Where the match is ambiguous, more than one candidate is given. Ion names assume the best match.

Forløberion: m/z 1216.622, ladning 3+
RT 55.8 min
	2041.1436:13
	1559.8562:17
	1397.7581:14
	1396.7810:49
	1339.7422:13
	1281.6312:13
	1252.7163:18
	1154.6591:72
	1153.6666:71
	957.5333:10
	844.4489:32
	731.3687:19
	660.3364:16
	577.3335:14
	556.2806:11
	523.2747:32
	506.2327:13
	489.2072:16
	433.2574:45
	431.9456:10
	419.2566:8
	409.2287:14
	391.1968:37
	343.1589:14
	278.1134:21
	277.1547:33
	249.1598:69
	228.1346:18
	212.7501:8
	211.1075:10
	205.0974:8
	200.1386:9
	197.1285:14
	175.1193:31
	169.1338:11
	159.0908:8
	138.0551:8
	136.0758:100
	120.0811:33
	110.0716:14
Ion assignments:
m/z 175.1193: y1
m/z 409.2287: y3
m/z 523.2747: y4
m/z 660.3364: y5
m/z 731.3687: y6
m/z 844.4489: y7
m/z 957.5333: y8
m/z 1153.6666: y10
m/z 577.3335: y10^2+
m/z 1252.7163: y11
m/z 1339.7422: y12
m/z 1396.7810: y13
m/z 1559.8562: y14
m/z 277.1547: b2
m/z 391.1968: b3
m/z 249.1598: a2
m/z 169.1338: internal VP-CO
m/z 197.1285: internal VP
m/z 200.1386: internal NL-CO
m/z 228.1346: internal NL
m/z 278.1134: internal YN
m/z 343.1589: internal NLD
m/z 110.0716: Imm-H
m/z 120.0811: Imm-F
m/z 136.0758: Imm-Y
Possible sequences:
1) LYNLDVFQYELYNPMALYGSVPVLLAHNPHR picked at isotope +1	75%
2) LYNLDVFQ(+0.98)YELYNPMALYGSVPVLLAHNPHR	5%
Protein: Neutral alpha-glucosidase AB (GANAB, Q14697)
Neutral mass: 3646.844 Da (M+1 peak)

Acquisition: The sample is from Homo sapiens. Proteolysis: trypsin. The peptide ions were fragmented by HCD.